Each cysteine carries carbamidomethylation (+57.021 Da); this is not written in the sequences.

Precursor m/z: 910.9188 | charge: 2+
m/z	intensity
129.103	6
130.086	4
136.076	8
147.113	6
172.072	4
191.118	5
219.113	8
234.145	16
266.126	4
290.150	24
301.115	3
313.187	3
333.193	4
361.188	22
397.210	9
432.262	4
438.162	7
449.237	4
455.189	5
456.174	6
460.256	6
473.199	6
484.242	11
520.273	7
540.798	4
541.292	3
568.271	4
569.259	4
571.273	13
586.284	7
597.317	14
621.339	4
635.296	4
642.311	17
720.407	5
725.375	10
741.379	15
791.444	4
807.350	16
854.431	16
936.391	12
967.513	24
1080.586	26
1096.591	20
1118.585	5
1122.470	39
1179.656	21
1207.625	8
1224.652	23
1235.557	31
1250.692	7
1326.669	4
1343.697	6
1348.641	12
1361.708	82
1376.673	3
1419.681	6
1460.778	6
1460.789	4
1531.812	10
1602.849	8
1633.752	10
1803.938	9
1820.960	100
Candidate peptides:
1. GNETAIIWEGDDASQSK - 99%
Molecular formula: C76H117N21O31 | Theoretical neutral mass: 1819.8224 Da | Precursor mass error: +0.3 ppm | Intensity explained: 25% | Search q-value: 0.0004 | Observed mass: 1819.823 Da | Order not fixed by the main ion series: G1-N2, G10-D11, S14-Q15
Fragment matches:
129.103	6	y1-18
130.086	4	y1-17
136.076	8	n/a
147.113	6	y1
172.072	4	b2
191.118	5	n/a
219.113	8	n/a
234.145	16	y2
266.126	4	n/a
290.150	24	n/a
301.115	3	b3
313.187	3	n/a
333.193	4	n/a
361.188	22	n/a
397.210	9	n/a
432.262	4	n/a
438.162	7	n/a
449.237	4	y4
455.189	5	b5-18
456.174	6	b5-17
460.256	6	n/a
473.199	6	b5
484.242	11	n/a
520.273	7	y5
540.798	4	n/a
541.292	3	n/a
568.271	4	b6-18
569.259	4	b6-17
571.273	13	n/a
586.284	7	b6
597.317	14	n/a
621.339	4	n/a
635.296	4	y6
642.311	17	n/a
720.407	5	n/a
725.375	10	n/a
741.379	15	n/a
791.444	4	n/a
807.350	16	y8
854.431	16	n/a
936.391	12	y9
967.513	24	n/a
1080.586	26	n/a
1096.591	20	n/a
1118.585	5	n/a
1122.470	39	y10
1179.656	21	n/a
1207.625	8	n/a
1224.652	23	n/a
1235.557	31	y11
1250.692	7	n/a
1326.669	4	n/a
1343.697	6	n/a
1348.641	12	y12
1361.708	82	n/a
1376.673	3	n/a
1419.681	6	y13
1460.778	6	n/a
1460.789	4	n/a
1531.812	10	n/a
1602.849	8	n/a
1633.752	10	n/a
1803.938	9	n/a
1820.960	100	n/a

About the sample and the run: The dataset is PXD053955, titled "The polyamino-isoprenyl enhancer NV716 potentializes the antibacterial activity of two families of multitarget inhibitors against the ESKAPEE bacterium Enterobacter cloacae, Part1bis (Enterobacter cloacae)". Species of origin: Enterobacter cloacae. Sample details: strain: ATCC 23355; material: cell lysate; extract: streptavidin enrichment of click-labelled proteins. The protease used was trypsin. The experiment used Q Exactive Plus as its mass spectrometer. Fragments with a clear isotope pattern were recalculated as singly charged ions.